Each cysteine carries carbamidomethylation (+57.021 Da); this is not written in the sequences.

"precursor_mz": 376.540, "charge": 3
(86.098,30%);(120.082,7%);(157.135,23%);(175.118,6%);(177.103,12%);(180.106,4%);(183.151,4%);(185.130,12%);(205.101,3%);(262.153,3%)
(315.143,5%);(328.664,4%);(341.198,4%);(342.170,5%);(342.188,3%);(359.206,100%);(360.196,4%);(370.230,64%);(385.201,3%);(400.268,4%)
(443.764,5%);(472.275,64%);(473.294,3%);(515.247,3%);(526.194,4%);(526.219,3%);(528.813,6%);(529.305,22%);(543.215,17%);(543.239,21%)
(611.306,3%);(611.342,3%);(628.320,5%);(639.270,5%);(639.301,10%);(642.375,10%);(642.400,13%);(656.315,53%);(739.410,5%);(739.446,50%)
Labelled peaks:
175.118: y1
262.153: y2
359.206: y3
180.106: y3++
315.143: b2
543.239: b4
656.315: b5
341.198: y3-H2O
342.170: y3-NH3
639.301: b5-NH3
628.320: a5
86.098: Imm-L/I
Peptide candidates:
* WQNNLLPSR | high, 98%
Modified residues: none
Formula: C50H78N16O14
Theoretical neutral mass: 1126.5883 Da
Bond coverage: 6 of 8
Neutral mass: 1126.598 Da

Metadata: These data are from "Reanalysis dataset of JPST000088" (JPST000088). Source organism: Homo sapiens. The proteins were cleaved with trypsin. Instrument of acquisition: TripleTOF 5600.